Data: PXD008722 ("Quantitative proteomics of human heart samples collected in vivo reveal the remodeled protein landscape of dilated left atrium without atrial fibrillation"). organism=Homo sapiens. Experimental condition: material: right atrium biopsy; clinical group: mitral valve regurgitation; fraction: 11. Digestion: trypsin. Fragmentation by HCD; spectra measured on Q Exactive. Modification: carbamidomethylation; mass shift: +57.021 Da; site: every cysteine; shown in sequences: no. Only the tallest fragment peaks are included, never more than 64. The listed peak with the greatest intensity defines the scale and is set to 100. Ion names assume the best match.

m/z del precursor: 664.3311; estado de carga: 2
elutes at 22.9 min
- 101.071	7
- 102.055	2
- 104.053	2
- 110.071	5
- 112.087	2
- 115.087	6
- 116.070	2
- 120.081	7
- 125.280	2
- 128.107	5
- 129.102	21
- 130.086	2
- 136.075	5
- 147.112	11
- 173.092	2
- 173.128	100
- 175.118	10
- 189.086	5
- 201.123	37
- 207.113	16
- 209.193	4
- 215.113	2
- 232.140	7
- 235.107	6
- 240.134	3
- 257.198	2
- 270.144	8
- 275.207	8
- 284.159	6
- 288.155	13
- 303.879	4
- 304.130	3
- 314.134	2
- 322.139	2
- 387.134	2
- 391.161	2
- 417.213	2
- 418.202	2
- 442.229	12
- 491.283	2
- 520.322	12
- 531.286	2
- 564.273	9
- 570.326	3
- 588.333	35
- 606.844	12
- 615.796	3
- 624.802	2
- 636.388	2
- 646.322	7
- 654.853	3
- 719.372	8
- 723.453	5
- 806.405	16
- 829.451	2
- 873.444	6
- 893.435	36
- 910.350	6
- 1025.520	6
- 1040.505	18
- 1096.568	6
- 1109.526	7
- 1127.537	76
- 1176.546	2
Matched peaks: immonium E (102.055); immonium M (104.053); immonium F (120.081); y1-H2O (129.102); y1-NH3 (130.086); y1 (147.112); a2 (173.128); b2 (201.123); internal SF-CO (207.113); internal SF (235.107); y2-H2O (257.198); b3-H2O (270.144); y2 (275.207); b3 (288.155); internal SFS-H2O (304.130); internal PSE (314.134); internal SFS (322.139); b4-H2O (417.213); internal PSEK (442.229); y4 (491.283); y10 2+ (564.273); y5-H2O (570.326); y5 (588.333); y6 (719.372); y7 (806.405); y8 (893.435); y9 (1040.505); y10-H2O (1109.526); y10 (1127.537)
Peptide: TVSFSSMPSEKK
Chance of being right: 99%
Alternative assignments: none in contention
Modified residues: none
Chemical formula: C57H94N14O20S
Intensity explained: 75%
Backbone bonds with an ion: 9 of 11
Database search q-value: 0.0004
Protein's organism: Homo sapiens
Likely interfering peptide: DLNRGQIIGEGR/2 at m/z 664.36, with y1 (175.118); y2 (232.140); y4 (418.202); y5 (531.286); y8 (829.451); b10 (1096.568)